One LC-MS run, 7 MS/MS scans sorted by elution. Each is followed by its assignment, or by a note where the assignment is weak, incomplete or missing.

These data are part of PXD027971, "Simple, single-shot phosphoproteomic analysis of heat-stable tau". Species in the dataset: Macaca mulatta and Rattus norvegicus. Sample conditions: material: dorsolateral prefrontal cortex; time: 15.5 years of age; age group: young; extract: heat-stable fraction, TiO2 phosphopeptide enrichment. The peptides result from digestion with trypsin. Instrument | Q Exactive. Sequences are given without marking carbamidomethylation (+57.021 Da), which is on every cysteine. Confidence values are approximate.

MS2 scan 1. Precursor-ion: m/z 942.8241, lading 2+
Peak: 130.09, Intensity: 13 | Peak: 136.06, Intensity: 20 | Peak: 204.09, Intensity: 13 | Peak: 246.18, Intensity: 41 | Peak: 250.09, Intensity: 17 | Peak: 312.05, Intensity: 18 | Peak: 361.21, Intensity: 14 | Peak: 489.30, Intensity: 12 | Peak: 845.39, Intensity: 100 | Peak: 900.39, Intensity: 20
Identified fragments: 130.09 y1-NH3, 246.18 y2, 361.21 y3, 489.30 y4, 900.39 y7
Best hit: NSQEDS(+79.97)EDS(+79.97)EDKDVK, probability 40%; or NS(+79.97)QEDSEDS(+79.97)EDKDVK, probability 35%; or NS(+79.97)QEDS(+79.97)EDSEDKDVK, probability 15%
These differ only in where the modification sits.

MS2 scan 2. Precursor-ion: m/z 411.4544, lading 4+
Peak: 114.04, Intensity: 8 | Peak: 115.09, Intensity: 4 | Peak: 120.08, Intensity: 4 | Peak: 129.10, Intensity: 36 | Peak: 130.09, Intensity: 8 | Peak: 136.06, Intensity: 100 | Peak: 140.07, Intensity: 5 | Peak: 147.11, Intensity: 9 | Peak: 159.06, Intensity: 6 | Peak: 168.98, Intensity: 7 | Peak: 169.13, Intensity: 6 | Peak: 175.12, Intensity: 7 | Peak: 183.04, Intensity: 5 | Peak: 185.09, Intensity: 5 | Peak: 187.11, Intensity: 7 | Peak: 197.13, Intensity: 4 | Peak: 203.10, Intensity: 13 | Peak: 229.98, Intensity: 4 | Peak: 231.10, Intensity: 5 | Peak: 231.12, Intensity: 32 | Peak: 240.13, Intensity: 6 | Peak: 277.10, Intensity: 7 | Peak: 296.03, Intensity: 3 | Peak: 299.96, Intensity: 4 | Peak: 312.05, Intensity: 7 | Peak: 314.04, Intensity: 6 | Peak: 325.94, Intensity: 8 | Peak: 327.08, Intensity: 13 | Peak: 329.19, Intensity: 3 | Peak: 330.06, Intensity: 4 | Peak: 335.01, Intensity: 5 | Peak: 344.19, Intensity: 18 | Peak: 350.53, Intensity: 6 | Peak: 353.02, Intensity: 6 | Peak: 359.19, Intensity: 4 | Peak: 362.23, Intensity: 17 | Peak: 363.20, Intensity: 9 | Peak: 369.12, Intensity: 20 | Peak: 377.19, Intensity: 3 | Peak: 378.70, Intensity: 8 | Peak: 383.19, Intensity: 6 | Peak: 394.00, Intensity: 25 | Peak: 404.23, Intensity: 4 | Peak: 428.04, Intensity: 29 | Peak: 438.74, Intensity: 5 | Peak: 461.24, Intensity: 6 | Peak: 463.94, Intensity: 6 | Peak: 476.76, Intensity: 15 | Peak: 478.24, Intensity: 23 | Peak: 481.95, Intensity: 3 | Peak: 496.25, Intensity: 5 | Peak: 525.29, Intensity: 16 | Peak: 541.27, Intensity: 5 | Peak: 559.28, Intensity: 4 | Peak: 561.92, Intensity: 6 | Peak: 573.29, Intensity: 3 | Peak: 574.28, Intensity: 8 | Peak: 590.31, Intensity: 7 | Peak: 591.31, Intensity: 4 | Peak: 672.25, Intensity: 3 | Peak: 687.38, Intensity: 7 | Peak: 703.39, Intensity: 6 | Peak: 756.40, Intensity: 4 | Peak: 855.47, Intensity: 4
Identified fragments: 129.10 y1-H2O, 130.09 y1-NH3, 147.11 y1, 203.10 a2, 231.10 b2, 344.19 y6^2, 378.70 y7-H3PO4^2, 383.19 y10^3, 476.76 y9-H3PO4^2, 478.24 b4-H2O, 496.25 b4, 525.29 y10-H3PO4^2, 541.27 internal PGRTE, 573.29 y5-NH3, 574.28 y10^2, 687.38 y6, 756.40 y7-H3PO4, 855.47 y8-H3PO4
Best hit: TEKHPPVS(+79.97)PGRTEK, probability 99%
Formula: C67H112N21O25P | Calculated mass: 1641.7876 Da | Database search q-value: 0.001

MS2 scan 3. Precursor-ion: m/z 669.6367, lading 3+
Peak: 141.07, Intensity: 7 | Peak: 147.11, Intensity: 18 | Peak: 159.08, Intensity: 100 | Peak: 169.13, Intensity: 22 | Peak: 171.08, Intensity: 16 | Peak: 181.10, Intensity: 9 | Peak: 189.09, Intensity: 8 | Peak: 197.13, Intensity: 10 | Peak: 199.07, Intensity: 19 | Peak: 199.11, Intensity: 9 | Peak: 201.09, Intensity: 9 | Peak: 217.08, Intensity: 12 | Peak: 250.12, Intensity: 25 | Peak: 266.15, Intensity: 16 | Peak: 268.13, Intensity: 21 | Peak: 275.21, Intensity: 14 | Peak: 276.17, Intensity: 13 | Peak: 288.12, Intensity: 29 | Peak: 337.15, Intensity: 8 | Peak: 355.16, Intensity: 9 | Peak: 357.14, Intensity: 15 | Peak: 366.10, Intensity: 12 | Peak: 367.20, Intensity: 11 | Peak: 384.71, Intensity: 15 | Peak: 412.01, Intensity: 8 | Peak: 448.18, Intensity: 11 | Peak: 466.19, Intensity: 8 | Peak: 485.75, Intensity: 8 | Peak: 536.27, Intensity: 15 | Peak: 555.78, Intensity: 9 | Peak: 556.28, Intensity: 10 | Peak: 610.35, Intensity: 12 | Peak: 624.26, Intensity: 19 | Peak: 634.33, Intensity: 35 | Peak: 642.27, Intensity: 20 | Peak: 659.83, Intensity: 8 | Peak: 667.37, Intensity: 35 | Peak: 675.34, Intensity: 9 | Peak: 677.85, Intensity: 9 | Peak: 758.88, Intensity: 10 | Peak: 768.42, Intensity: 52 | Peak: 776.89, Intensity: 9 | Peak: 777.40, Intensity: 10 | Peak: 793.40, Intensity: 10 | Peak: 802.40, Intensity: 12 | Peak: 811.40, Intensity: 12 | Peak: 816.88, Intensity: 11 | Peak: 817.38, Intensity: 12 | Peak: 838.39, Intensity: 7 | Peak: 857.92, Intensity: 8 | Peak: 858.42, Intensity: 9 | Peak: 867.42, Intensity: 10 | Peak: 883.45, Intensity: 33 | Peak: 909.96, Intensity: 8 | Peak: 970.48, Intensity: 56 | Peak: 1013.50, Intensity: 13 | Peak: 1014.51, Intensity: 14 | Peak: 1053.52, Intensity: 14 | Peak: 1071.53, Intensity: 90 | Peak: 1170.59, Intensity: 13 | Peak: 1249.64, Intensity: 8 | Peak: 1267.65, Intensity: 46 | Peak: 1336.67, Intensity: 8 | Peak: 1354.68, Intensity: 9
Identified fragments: 141.07 b2-H2O, 147.11 y1, 159.08 b2, 169.13 internal PV-CO, 171.08 internal TS-H2O, 181.10 internal PT-H2O, 189.09 internal TS, 197.13 internal PV, 199.07 internal DT-H2O, 199.11 internal PT, 201.09 internal AE, 217.08 internal DT, 275.21 y2, 276.17 internal FK, 288.12 b3, 357.14 b4-H3PO4, 366.10 internal S(+79.97)PT, 384.71 y7^2, 485.75 y9^2, 536.27 y10^2, 610.35 y5, 634.33 y12^2, 642.27 b7-H3PO4, 667.37 y6, 677.85 y13^2, 768.42 y7, 776.89 y15^2, 777.40 y15^2 M+1, 811.40 y16-H3PO4^2, 838.39 b9-H3PO4, 883.45 y8, 970.48 y9, 1053.52 y10-H2O, 1071.53 y10, 1170.59 y11, 1249.64 y12-H2O, 1267.65 y12, 1336.67 y13-H2O, 1354.68 y13
Best hit: SAES(+79.97)PTSPVTSDTGSTFKK, probability 98%
Formula: C81H132N21O36P | Calculated mass: 2005.8881 Da

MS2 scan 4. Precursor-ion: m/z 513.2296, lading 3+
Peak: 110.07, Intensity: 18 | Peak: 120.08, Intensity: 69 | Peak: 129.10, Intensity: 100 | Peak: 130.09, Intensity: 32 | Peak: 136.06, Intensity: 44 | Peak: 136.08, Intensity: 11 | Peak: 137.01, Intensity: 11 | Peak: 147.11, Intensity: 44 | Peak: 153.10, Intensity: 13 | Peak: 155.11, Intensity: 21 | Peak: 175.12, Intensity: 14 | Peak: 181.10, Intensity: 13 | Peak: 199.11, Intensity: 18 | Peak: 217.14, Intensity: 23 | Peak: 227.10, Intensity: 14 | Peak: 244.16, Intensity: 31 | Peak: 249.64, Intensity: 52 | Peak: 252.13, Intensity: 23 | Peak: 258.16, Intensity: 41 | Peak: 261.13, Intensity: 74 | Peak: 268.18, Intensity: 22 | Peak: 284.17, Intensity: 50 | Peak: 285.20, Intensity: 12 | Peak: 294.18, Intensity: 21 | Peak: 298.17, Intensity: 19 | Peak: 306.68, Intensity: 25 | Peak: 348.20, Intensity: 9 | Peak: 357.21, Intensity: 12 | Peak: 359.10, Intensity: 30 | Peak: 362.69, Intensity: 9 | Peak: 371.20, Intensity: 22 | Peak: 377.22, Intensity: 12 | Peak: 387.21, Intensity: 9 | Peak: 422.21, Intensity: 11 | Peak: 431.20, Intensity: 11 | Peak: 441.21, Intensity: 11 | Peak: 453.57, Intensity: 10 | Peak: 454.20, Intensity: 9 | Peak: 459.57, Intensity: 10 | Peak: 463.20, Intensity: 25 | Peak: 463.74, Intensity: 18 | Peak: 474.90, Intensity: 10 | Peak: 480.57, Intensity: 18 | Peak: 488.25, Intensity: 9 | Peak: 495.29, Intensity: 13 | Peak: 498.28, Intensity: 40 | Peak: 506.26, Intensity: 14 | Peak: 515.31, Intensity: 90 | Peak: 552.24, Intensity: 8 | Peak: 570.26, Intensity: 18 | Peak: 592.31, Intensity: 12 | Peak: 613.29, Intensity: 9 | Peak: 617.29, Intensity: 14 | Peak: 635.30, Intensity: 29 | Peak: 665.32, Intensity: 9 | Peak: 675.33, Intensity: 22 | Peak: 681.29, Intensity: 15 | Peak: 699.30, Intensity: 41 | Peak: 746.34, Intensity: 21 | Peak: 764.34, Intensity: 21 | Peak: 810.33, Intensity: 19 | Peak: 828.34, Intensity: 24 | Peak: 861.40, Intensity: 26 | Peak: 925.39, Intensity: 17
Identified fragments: 120.08 imm(F), 129.10 y1-H2O, 130.09 y1-NH3, 147.11 y1, 258.16 b4-H3PO4^2, 268.18 b2-NH3, 285.20 b2, 294.18 y2, 306.68 b5-H3PO4^2, 371.20 b6-H3PO4^2, 377.22 y3-CH4SO, 431.20 y7-CH4SO^2, 441.21 y3, 454.20 y7-H2O^2, 463.20 y7^2, 480.57 p-H3PO4^3, 506.26 y4-CH4SO, 515.31 b4-H3PO4, 552.24 y4-H2O, 570.26 y4, 635.30 y5-CH4SO, 681.29 y5-H2O, 699.30 y5, 764.34 y6-CH4SO, 810.33 y6-H2O, 828.34 y6, 861.40 y7-CH4SO, 925.39 y7
Best hit: KRFT(+79.97)PEEEM(+15.99)FK, probability 99%
Formula: C65H101N16O23PS | Calculated mass: 1536.6684 Da | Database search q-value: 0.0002

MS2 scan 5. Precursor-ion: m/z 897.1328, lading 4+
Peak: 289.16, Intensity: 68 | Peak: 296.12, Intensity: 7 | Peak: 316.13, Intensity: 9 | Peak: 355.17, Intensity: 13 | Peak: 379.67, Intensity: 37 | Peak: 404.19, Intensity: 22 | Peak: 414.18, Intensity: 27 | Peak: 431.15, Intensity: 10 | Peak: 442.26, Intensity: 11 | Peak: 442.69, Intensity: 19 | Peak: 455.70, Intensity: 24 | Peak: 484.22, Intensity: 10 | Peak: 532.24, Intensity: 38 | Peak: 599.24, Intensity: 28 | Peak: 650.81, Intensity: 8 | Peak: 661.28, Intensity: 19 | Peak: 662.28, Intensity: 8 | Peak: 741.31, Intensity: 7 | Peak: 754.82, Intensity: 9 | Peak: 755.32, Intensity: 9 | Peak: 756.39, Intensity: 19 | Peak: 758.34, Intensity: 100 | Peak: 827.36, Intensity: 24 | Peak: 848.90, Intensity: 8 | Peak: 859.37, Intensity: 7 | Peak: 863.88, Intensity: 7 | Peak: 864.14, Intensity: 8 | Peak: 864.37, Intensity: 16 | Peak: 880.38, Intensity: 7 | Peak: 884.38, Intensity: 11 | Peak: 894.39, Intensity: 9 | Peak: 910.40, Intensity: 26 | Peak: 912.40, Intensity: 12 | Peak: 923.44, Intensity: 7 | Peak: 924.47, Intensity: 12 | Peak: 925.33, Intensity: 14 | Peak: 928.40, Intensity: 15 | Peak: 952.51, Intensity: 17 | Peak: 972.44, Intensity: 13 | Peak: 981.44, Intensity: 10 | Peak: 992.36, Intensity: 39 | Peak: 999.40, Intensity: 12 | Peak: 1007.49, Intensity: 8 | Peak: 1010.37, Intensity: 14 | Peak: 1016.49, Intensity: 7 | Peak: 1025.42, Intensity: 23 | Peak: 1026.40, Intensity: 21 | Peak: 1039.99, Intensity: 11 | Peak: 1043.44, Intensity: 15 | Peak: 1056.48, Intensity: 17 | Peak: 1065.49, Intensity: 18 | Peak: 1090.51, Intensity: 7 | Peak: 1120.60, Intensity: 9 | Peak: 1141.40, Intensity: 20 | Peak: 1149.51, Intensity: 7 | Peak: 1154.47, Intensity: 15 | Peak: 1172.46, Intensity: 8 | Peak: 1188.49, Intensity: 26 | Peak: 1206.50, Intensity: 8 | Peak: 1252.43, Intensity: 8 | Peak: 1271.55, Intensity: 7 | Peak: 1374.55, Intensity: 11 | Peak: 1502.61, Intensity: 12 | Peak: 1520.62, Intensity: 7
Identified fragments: 289.16 y2, 316.13 internal WE, 355.17 internal PAW, 379.67 y6^2, 404.19 y3, 414.18 y7-H3PO4^2, 431.15 internal WED, 442.26 internal KELA, 484.22 internal PAWE, 532.24 y4, 599.24 internal PAWED, 661.28 y5, 741.31 y6-NH3, 758.34 y6, 827.36 y7-H3PO4, 859.37 y22^3, 880.38 b15-H2O^2, 912.40 b8-H3PO4, 925.33 y7, 928.40 y8-H3PO4, 972.44 b17-H2O^2, 981.44 b17^2, 992.36 b8-H2O, 1010.37 b8, 1016.49 b19-H3PO4^2, 1043.44 y9-H3PO4, 1056.48 b19-H2O^2, 1065.49 b19^2, 1141.40 y9, 1149.51 b20-H2O^2, 1172.46 y10-H3PO4, 1188.49 b10-H2O, 1206.50 b10, 1252.43 y10-H2O, 1271.55 b22-H2O^2, 1374.55 b12-H2O, 1502.61 b13-H2O, 1520.62 b13
Best hit: ETS(+79.97)PTREEPVGEQKELAPAWEDTS(+79.97)PEQDNR, probability 70%; or ET(+79.97)SPTREEPVGEQKELAPAWEDTS(+79.97)PEQDNR, probability 10%; or ETSPT(+79.97)REEPVGEQKELAPAWEDTS(+79.97)PEQDNR, probability 10%
These differ only in where the modification sits.

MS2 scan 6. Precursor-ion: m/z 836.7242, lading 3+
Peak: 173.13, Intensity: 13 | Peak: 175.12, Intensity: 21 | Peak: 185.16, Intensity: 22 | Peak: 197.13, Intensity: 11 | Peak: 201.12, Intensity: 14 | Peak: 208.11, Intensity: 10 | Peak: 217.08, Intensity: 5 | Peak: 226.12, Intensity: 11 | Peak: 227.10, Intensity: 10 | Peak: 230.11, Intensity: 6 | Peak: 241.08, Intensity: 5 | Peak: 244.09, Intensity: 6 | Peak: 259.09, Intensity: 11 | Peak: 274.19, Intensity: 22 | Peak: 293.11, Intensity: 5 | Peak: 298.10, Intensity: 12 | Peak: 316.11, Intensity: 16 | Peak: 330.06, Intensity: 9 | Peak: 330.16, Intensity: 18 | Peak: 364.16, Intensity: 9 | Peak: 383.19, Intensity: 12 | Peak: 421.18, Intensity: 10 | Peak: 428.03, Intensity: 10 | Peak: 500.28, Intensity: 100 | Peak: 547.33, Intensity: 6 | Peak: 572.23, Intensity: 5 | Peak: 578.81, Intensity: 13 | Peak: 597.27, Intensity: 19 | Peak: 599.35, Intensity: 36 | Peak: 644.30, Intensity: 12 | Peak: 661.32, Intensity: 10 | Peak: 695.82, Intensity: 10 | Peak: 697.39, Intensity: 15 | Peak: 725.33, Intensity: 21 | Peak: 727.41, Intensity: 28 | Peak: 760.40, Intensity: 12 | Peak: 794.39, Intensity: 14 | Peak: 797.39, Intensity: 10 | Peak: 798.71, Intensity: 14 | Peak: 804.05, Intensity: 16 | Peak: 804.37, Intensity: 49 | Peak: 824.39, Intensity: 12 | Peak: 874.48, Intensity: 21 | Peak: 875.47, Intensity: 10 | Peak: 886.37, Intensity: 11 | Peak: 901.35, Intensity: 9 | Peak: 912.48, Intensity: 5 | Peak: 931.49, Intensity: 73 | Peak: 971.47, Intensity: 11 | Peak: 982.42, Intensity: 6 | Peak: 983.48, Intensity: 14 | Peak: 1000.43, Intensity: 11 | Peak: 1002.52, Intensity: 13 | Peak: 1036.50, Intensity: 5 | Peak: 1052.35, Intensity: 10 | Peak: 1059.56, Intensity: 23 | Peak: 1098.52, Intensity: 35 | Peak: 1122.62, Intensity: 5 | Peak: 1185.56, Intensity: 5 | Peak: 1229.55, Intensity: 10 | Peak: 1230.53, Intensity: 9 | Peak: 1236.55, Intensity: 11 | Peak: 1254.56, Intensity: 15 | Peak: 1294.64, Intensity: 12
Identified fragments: 175.12 y1, 185.16 a2, 197.13 internal VP, 226.12 internal PGA, 227.10 internal PE, 274.19 y2, 500.28 y4, 578.81 y11^2, 599.35 y5, 727.41 y6, 804.05 p-H3PO4^3, 874.48 y7, 931.49 y8, 983.48 b9, 1002.52 y9, 1059.56 y10, 1098.52 b10, 1185.56 b11, 1254.56 b12-H3PO4
Best hit: VITTHTSGWDSS(+79.97)PGAGFQVPEVR, probability 90%; or VITTHTSGWDS(+79.97)SPGAGFQVPEVR, probability 5%
These differ only in where the modification sits.
Formula: C107H163N30O38P | Calculated mass: 2507.1482 Da | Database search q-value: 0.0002

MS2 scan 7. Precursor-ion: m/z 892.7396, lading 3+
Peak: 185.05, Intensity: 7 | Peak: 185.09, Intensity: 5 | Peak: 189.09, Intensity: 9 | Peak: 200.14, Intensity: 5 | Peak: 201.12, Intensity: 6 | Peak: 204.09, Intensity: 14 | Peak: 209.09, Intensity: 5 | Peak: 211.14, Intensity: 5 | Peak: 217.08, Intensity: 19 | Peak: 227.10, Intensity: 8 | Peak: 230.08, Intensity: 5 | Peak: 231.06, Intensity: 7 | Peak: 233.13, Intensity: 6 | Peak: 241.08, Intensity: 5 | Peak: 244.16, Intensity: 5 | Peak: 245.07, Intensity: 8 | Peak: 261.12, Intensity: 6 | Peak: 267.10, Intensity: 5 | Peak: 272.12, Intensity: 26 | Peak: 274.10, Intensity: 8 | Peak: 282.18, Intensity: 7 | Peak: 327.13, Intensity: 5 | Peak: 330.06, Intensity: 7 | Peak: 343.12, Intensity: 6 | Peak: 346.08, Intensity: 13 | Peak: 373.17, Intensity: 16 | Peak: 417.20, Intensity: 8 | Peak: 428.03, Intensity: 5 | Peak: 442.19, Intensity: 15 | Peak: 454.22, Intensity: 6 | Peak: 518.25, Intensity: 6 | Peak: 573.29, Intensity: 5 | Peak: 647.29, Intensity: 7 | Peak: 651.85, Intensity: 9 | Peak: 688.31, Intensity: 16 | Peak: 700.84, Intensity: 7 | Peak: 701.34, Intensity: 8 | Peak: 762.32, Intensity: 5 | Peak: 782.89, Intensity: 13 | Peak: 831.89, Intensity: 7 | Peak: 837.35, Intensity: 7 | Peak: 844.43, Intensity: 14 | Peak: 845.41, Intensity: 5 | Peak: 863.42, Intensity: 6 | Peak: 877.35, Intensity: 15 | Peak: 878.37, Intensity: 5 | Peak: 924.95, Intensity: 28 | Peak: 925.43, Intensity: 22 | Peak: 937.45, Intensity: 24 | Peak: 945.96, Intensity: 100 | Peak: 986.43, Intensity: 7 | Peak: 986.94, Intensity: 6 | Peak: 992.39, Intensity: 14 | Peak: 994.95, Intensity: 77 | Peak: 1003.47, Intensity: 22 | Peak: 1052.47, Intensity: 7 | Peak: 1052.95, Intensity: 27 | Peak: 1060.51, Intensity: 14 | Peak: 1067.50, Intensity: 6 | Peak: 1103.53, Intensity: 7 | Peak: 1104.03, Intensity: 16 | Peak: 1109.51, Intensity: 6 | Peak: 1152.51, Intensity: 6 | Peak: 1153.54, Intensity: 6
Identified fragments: 185.09 internal PS, 189.09 internal TS, 201.12 internal SL, 217.08 internal DT, 230.08 internal ND, 272.12 b3, 274.10 internal GDT, 327.13 internal DPN, 373.17 b4, 417.20 internal DTSL, 442.19 b5-H2O, 518.25 y9-H2O^2, 573.29 b6, 651.85 y12-H3PO4^2, 688.31 b7, 700.84 y12^2, 782.89 y14-H3PO4^2, 831.89 y14^2, 945.96 y17-H3PO4^2, 986.43 y17-NH3^2, 994.95 y17^2, 1003.47 y18-H3PO4^2, 1052.47 y18^2, 1103.53 y20-H3PO4^2, 1104.03 y20-H3PO4^2 M+1, 1152.51 y20^2
Best hit: VGDTSLDPNDFDFTVTGRGS(+79.97)PSRR, probability 45%; or VGDTSLDPNDFDFTVTGRGSPS(+79.97)RR, probability 30%; or VGDTSLDPNDFDFTVT(+79.97)GRGSPSRR, probability 5%; or VGDTSLDPNDFDFT(+79.97)VTGRGSPSRR, probability 5%
These differ only in where the modification sits.